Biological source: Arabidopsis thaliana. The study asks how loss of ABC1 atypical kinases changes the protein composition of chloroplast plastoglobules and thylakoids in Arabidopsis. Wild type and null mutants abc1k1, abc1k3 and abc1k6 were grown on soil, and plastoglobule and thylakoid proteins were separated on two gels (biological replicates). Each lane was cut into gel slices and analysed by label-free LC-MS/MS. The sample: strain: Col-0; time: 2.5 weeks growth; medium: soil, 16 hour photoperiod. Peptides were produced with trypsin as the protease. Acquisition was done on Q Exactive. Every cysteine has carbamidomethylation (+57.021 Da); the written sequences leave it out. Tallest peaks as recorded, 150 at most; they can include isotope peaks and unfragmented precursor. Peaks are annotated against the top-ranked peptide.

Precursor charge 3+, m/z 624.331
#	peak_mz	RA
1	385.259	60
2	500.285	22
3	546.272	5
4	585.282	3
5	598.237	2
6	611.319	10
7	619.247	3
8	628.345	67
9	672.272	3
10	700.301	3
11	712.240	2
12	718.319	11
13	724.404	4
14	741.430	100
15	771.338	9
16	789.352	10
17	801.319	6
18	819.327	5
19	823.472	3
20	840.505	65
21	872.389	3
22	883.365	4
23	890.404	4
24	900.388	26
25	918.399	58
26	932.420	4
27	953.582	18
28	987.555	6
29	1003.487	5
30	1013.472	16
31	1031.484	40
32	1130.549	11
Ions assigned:
385.26: y3
500.29: y4
628.35: y5
741.43: y6
840.51: y7
953.58: y8
546.27: b6
718.32: b8
789.35: b9
918.40: b10
1031.48: b11
1130.55: b12
611.32: y5-NH3
724.40: y6-NH3
823.47: y7-NH3
585.28: b7-H2O
900.39: b10-H2O
1013.47: b11-H2O
890.40: a10
1003.49: a11
Rank 1: VGGFGQGDAEIVLQDPLR (prob. 0.99)
Residues whose order the peaks leave open: V1-Q6, G7-D8, P16-R18